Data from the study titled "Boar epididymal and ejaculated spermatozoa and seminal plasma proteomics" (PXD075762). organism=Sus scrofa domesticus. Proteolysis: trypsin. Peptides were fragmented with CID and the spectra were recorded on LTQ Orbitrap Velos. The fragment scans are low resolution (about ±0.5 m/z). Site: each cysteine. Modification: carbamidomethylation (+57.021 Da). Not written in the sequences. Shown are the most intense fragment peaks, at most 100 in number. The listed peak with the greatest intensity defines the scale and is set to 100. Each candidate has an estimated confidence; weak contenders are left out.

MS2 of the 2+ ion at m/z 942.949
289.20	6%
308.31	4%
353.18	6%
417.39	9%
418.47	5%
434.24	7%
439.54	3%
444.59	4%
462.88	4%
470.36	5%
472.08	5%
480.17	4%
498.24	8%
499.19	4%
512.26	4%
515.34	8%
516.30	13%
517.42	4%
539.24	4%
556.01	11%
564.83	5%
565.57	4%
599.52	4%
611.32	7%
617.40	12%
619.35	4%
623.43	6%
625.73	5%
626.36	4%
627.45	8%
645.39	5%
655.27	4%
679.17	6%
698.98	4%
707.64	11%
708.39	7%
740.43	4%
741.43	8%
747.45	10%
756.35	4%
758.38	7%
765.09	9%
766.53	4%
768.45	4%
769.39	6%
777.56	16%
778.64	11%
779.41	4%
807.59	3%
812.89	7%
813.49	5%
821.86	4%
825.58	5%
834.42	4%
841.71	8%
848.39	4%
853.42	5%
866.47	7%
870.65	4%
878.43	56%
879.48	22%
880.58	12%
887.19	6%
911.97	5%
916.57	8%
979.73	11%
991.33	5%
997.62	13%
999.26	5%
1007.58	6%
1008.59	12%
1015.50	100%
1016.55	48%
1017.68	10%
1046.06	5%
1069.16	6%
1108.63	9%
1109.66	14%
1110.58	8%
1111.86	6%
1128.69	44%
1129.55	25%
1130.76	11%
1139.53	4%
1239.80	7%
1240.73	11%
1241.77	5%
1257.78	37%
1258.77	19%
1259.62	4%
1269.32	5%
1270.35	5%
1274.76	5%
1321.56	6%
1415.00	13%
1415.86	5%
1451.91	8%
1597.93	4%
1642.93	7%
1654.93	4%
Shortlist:
1) IENDGVEIHTCTVQGGR | confident
Share of listed intensity explained: 55% | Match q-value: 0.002 | Source protein: Defensin beta 136 (DEFB136, A0A8D0J6N0) | Residues: 23-39 | Organism: Sus scrofa | Termini: one end was not made by the enzyme | Order taken from the database: I1-E2, G5-V6, G15-R17
Assignments: 289.20 = y3, 417.39 = y4, 512.26 = b5-NH3, 516.30 = y5, 517.42 = y5 M+1, 556.01 = y10-H2O 2+, 611.32 = b6-NH3, 617.40 = y6, 707.64 = y13 2+, 740.43 = b7-NH3, 765.09 = y14 2+, 777.56 = y7, 853.42 = b8-NH3, 870.65 = b8, 878.43 = y8, 879.48 = y8 M+1, 997.62 = y9-H2O, 1007.58 = b9, 1015.50 = y9, 1016.55 = y9 M+1, 1108.63 = b10, 1128.69 = y10, 1129.55 = y10 M+1, 1239.80 = y11-H2O, 1240.73 = y11-NH3 or a11, 1257.78 = y11, 1258.77 = y11 M+1, 1451.91 = b13-NH3, 1642.93 = y15